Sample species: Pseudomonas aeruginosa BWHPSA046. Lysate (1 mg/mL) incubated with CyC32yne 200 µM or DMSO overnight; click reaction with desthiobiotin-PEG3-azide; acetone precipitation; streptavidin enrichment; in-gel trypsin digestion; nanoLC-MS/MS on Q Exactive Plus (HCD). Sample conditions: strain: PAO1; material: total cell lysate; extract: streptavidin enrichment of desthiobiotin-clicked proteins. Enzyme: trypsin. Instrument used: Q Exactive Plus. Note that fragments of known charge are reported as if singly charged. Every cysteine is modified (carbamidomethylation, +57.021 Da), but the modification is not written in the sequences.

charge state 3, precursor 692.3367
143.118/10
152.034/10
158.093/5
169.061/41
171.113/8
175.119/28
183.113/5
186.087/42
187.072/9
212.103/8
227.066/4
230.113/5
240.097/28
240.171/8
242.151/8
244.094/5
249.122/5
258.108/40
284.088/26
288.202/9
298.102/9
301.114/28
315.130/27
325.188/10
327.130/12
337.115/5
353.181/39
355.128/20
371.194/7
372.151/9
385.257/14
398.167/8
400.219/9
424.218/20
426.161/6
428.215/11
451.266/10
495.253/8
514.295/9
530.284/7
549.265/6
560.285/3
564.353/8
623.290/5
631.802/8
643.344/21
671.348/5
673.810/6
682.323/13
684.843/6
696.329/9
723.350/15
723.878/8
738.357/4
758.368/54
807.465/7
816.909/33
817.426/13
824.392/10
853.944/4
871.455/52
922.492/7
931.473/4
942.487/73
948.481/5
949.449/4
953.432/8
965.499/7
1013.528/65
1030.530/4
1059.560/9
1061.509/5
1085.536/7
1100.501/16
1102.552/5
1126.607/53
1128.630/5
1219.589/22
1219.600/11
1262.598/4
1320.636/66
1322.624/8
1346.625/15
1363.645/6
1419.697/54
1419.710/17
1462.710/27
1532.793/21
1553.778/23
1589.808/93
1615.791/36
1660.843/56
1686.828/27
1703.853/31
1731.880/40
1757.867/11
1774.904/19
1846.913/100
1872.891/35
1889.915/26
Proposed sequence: GQDAAGIVTCHDDK(carb)LYLR (80%)
Fragment annotation: {"a2": 158.093, "b2-NH3": 169.061, "y1": 175.119, "b2": 186.087, "int(AGI)": 242.151, "int(DAA)": 258.108, "b3-NH3": 284.088, "y2": 288.202, "b3": 301.114, "int(QDA)": 315.130, "b4-NH3": 355.128, "b4": 372.151, "int(DK(carb)L)": 400.219, "b5-NH3": 426.161, "y3": 451.266, "y4": 564.353, "y9-NH3^2": 623.290, "y9^2": 631.802, "y10-NH3^2": 673.810, "y10^2": 682.323, "y11-NH3^2": 723.350, "y13^2": 816.909, "y7-NH3": 948.481, "y7": 965.499, "y8-NH3": 1085.536, "y8": 1102.552, "y9": 1262.598, "y10-NH3": 1346.625, "y10": 1363.645, "y11": 1462.710, "y13-NH3": 1615.791, "y14-NH3": 1686.828, "y14": 1703.853, "y15-NH3": 1757.867, "y15": 1774.904, "y16-NH3": 1872.891, "y16": 1889.915}